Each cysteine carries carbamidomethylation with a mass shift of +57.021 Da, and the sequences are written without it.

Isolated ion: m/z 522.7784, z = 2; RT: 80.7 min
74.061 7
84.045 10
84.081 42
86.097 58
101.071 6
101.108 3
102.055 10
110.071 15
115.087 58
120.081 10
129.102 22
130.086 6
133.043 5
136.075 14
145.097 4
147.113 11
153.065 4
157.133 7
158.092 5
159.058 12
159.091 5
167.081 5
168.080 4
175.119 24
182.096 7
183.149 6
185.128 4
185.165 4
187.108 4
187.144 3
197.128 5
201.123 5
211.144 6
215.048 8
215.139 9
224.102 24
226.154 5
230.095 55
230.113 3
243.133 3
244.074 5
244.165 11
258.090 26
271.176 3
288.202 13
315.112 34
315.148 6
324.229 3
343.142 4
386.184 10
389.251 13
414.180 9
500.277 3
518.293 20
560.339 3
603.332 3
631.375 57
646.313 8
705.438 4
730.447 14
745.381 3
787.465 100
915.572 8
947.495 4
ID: [Delta:H(2)C(2)]-ACGVLETIR (90%)
Mods: an acetaldehyde adduct on the N-terminus | Error: -1.1 ppm | Share of listed intensity explained: 58% | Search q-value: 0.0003 | Residues the ladder does not order: none
Ions assigned:
* 787.465 = y(7)
* 86.097 = imm L/I
* 631.375 = y(5)
* 230.095 = a(2)
* 315.112 = b(3)
* 258.090 = b(2)
* 175.119 = y(1)
* 518.293 = y(4)
* 730.447 = y(6)
* 389.251 = y(3)
* 288.202 = y(2)
* 84.045 = imm E-H2O
* 386.184 = a(4)
* 102.055 = imm E
* 215.139 = TI internal
* 414.180 = b(4)
* 74.061 = imm T
* 133.043 = imm C(cam)
* 197.128 = TI-H2O internal
* 158.092 = y(1)-NH3
* 947.495 = y(8)
* 271.176 = y(2)-NH3
* 500.277 = y(4)-H2O
* 187.144 = TI-CO internal
* 243.133 = LE internal

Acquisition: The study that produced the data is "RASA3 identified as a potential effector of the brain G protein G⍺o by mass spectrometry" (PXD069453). Organism(s): Mus musculus. Digestion of the proteins employed trypsin. These spectra were measured on Q Exactive Plus.